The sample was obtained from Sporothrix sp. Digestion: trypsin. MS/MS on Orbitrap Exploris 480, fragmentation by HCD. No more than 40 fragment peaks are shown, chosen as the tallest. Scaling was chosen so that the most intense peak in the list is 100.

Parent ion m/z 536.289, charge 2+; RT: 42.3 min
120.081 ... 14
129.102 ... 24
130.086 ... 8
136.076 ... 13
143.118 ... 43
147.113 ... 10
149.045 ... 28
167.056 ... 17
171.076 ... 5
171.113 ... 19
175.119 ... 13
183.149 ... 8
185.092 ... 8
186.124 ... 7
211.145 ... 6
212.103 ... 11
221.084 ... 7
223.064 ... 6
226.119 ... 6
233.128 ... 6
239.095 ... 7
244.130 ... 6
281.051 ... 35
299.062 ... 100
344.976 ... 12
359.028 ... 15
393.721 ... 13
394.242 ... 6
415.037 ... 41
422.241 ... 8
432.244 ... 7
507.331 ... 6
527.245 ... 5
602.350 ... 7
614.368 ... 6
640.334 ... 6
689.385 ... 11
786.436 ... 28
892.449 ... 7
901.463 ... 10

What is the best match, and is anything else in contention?
AVDPSGLGIDK
Reliability: near certain

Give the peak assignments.
- a2+, 143.118
- y8+, 786.436
- y1-H2O+, 129.102
- b2+, 171.113
- y8++, 393.721
- y7+, 689.385
- y1+, 147.113
- y9+, 901.463
- y1-NH3+, 130.086
- y4+, 432.244
- y6+, 602.350
- y2-H2O+, 244.130
- b7+, 640.334
- b6+, 527.245

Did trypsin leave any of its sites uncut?
No.

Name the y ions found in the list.
y1, y4, y6, y7, y8 and y9.